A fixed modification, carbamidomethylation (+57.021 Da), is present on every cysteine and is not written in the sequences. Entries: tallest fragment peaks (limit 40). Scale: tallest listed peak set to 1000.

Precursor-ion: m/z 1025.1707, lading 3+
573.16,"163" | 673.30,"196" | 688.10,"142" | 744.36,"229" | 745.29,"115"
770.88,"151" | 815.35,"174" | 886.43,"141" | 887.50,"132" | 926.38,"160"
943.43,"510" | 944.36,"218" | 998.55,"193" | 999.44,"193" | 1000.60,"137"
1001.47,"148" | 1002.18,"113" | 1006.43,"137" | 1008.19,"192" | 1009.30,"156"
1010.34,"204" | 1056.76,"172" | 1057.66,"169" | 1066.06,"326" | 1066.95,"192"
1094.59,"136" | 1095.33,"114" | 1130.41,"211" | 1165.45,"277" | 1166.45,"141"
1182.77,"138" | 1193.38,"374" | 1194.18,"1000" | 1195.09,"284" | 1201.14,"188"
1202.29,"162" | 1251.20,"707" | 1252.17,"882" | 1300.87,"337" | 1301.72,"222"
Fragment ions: 673.30 = y7+; 744.36 = y8+; 815.35 = y9+; 886.43 = y10+; 943.43 = y11+; 1182.77 = y24++; 1251.20 = y25++; 1300.87 = y26++; 573.16 = b5+; 1066.06 = b19++; 1094.59 = b20++; 1165.45 = b22++; 1201.14 = b23++; 926.38 = y11-NH3+; 1130.41 = b10-H2O+ or b21++; 745.29 = y8+ isotope; 944.36 = y11+ isotope
Likeliest peptide: GTEWVDPEDPTVIAENELLGAAAAIEAAAK with a sodium ion in place of a proton (+21.982 Da); the site is not settled
Estimated confidence: weak

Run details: Enzyme: trypsin. Fragment ions were generated by CID. Expect fragment mass errors of up to 0.5 m/z.